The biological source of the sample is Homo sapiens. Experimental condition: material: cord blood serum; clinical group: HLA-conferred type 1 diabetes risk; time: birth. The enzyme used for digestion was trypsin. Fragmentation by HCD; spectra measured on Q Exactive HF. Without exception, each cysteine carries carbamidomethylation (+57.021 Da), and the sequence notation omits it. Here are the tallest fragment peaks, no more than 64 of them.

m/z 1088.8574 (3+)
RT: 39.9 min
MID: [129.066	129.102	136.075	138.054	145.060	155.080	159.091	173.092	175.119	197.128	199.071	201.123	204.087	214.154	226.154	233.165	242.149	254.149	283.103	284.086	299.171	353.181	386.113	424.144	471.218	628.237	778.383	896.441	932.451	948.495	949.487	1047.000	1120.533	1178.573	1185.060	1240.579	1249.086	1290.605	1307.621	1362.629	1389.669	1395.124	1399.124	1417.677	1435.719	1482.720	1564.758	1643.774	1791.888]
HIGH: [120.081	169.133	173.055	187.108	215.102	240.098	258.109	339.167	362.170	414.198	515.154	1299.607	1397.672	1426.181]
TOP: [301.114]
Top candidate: (+43.01)-EQLGPVTQEFWDNLEKETEGLRQEMSK [0.90]
Formula: C140H218N38O50S; Mass error: +3.0 ppm; Explained intensity: 69%; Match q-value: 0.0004; Source protein: Apolipoprotein A-I (APOA1, P02647); Neutral mass: 3263.550 Da; Order not shown by the fragments: P5-V6, W11-D12, N13-L14, T18-E19, G20-L21, R22-K27
Fragment assignments: immonium F = 120.08, y(1)-H2O = 129.10, a(1) = 145.06, int. GP = 155.08, immonium W = 159.09, int. PV-CO = 169.13, b(1) = 173.06, int. PV = 197.13, int. VT = 201.12, int. QL-CO = 214.15, int. QE-H2O = 240.10, int. QL = 242.15, int. GPV = 254.15, int. QE = 258.11, b(2)-H2O = 283.10, b(2)-NH3 = 284.09, int. QLG = 299.17, b(2) = 301.11, b(3) = 414.20, b(4) = 471.22, y(6) = 778.38, b(8) = 896.44, y(8) = 948.50, y(17)^2+ = 1047.00, y(18)^2+ = 1120.53, y(10) = 1178.57, y(19)^2+ = 1185.06, y(20)-NH3^2+ = 1240.58, y(20)^2+ = 1249.09, y(11)-NH3 = 1290.61, y(21)^2+ = 1299.61, y(11) = 1307.62, y(23)^2+ = 1397.67, y(24)-NH3^2+ = 1417.68, y(24)^2+ = 1426.18, y(12) = 1435.72, y(25)^2+ = 1482.72, y(13) = 1564.76, y(15) = 1791.89